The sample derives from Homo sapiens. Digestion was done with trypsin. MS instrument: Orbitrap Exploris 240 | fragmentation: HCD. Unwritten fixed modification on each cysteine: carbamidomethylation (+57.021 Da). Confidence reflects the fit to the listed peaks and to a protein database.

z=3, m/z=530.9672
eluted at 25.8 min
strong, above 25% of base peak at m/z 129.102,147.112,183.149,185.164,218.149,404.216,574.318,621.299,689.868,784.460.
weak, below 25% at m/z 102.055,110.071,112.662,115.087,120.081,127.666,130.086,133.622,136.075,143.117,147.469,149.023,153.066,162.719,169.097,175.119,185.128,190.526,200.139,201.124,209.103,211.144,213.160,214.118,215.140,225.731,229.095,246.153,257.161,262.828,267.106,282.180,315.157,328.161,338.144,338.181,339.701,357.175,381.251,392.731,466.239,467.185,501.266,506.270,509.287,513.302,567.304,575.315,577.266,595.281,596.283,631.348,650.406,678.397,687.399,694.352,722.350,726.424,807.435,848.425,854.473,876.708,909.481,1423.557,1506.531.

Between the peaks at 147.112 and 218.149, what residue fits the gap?
That is a gap of 71.037, so it matches alanine (A) (residue mass 71.037).

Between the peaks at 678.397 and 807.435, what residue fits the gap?
The gap is 129.038, which matches glutamate (E), residue mass 129.043.

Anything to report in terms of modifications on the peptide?
Modifications to report: none.

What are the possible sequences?
IVKEAHEPLAVADAK
Estimated probability: 99%

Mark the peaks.
147.112: y1
218.149: y2
404.216: y4
574.318: y6
687.399: y7
784.460: y8
392.731: y8++
689.868: y13++
213.160: b2
678.397: b6
339.701: b6++
807.435: b7
509.287: b9++
129.102: y1-H2O
130.086: y1-NH3
200.139: y2-H2O
201.124: y2-NH3
185.164: a2
282.180: int PLA
338.144: int EAH
357.175: int AVAD
381.251: int PLAV
466.239: int KEAH
467.185: int EAHE
102.055: imm. E
110.071: imm. H

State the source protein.
Nucleolar protein 58 (NOP58, Q9Y2X3), residues 79 to 93.

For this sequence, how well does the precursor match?
Calculation gives m/z 530.9665, hence an error of +1.3 ppm.

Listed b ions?
b2, b6, b7 and b9.